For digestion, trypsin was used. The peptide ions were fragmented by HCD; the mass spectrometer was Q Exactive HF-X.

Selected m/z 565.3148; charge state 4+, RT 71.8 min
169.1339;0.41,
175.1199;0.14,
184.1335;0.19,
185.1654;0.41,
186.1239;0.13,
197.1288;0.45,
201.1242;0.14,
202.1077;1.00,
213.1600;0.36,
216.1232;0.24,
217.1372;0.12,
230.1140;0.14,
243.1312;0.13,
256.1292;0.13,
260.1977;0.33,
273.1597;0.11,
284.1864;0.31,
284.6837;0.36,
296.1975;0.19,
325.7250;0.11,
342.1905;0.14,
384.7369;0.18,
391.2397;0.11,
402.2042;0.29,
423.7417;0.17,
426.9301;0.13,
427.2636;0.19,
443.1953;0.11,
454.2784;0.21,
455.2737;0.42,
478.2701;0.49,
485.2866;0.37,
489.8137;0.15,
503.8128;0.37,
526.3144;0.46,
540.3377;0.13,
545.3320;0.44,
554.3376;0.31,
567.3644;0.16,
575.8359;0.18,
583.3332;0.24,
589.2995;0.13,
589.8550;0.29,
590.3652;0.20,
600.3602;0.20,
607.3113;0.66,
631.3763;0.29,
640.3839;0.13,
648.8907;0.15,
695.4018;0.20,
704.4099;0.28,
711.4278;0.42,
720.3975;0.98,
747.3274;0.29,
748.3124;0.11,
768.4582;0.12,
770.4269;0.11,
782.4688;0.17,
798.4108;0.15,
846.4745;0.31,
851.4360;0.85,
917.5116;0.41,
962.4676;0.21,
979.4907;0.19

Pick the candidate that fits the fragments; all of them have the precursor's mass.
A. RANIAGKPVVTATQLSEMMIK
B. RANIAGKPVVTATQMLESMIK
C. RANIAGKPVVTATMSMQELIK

(B)
Matched b and y ion counts: 15 for A, 18 for B and 12 for C.

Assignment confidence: 0.99
Peak identities:
169.1339  int PV-CO
186.1239  int GK
197.1288  int PV
201.1242  int VT
230.1140  int TQ
260.1977  y2
296.1975  int PVV
342.1905  b3
391.2397  y3
454.2784  b9 2+
455.2737  b4
478.2701  y4
503.8128  b10 2+
526.3144  b5
545.3320  b11-H2O 2+
554.3376  b11 2+
583.3332  b6
589.2995  y5-H2O
589.8550  b12 2+
607.3113  y5
631.3763  b13-H2O 2+
640.3839  b13 2+
695.4018  b14-H2O 2+
704.4099  b14 2+
711.4278  b7
720.3975  y6
851.4360  y7
962.4676  y8-NH3
979.4907  y8